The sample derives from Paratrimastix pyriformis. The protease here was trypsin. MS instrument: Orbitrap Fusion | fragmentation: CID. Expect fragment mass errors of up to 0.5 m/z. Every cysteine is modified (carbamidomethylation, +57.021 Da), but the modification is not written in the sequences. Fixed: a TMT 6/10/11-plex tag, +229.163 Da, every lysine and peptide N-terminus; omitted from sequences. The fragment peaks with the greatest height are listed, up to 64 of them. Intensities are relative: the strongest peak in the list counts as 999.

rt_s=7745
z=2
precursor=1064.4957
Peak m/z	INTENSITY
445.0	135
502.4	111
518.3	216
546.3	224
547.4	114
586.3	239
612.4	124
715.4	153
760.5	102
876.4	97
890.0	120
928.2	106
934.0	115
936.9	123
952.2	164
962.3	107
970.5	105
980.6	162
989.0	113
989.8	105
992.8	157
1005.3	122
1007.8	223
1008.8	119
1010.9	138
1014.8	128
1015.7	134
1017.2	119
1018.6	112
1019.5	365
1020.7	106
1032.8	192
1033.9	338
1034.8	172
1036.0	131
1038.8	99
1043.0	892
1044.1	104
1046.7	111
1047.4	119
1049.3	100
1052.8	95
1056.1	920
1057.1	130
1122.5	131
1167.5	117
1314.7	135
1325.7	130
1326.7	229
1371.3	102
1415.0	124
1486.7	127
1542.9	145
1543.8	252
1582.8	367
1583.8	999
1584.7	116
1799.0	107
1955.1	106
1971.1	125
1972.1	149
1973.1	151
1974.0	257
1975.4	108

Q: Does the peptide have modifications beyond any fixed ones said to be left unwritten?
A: The answer is no.

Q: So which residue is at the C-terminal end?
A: Residue: arginine (R).

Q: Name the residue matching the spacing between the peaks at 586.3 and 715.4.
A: The two peaks differ by 129.1; this matches glutamate (E), residue mass 129.0.

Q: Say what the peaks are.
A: 518.3 [a3]; 546.3 [b3]; 586.3 [y4]; 715.4 [y5]; 1167.5 [b8]; 1314.7 [b9]; 1325.7 [y10]; 1542.9 [b11]; 1582.8 [y12]

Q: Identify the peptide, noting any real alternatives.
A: TNTPCGFCFVEFYTR - 99%

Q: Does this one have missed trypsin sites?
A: It has none.